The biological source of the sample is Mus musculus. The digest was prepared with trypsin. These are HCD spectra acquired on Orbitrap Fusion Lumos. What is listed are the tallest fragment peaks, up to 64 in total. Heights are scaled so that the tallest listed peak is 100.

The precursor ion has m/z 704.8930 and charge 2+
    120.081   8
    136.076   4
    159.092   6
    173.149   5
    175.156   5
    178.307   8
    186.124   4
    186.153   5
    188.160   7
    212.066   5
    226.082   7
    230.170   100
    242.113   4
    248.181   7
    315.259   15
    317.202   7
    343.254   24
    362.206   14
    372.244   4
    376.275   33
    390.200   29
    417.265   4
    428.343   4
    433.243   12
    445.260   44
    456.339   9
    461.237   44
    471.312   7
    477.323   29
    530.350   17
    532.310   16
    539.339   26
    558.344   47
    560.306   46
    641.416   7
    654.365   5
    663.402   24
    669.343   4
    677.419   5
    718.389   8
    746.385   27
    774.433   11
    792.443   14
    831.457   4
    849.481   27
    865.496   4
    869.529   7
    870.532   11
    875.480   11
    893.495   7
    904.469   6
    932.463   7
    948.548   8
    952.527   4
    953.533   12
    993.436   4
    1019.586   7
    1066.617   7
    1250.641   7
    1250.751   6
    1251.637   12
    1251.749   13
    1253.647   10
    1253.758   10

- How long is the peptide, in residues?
  Its length is 7 residues.

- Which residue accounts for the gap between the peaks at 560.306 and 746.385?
  That is a gap of 186.079, so it matches tryptophan (W) (residue mass 186.079).

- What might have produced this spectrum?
  (tmt)-C(cam)AVWWTK(tmt), firm

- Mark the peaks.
  immonium W	159.092
tag ion	230.170
a1	362.206
y1	376.275
b1	390.200
a2	433.243
b2	461.237
y2	477.323
a3	532.310
b3	560.306
y3	663.402
a4	718.389
b4	746.385
y4	849.481
a5	904.469
b5	932.463
y5	948.548
y6	1019.586

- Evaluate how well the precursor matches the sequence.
  The mass error is -1.7 ppm, as the calculated m/z is 704.8942.